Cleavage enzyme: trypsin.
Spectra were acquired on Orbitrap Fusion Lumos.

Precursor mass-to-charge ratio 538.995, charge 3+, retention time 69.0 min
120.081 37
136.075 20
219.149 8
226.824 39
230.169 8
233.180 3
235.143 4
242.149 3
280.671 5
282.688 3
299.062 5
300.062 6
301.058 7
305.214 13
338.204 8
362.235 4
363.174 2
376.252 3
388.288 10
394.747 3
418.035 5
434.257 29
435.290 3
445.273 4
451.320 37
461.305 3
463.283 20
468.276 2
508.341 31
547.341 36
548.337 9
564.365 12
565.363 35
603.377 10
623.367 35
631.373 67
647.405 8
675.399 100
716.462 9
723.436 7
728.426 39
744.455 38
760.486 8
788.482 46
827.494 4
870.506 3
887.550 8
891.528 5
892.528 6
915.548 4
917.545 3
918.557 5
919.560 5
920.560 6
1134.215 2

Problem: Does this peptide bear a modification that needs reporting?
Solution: Yes, the peptide has a TMTpro tag on the N-terminus and a TMTpro tag on K8.

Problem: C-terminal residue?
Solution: K, that is, lysine.

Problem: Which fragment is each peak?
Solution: 136.08 is imm. Y, 242.15 is internal LQ, 305.21 is intact tag, 434.26 is b1, 451.32 is y1, 547.34 is b2, 548.34 is y2-NH3, 565.36 is y2, 647.41 is a3, 675.40 is b3, 728.43 is y3, 760.49 is a4, 788.48 is b4, 827.49 is y4, 887.55 is b5

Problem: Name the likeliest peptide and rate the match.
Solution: (+304.21)-ELQLVYNK(+304.21)
Match confidence: confident

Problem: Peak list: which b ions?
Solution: b1, b2, b3, b4 and b5.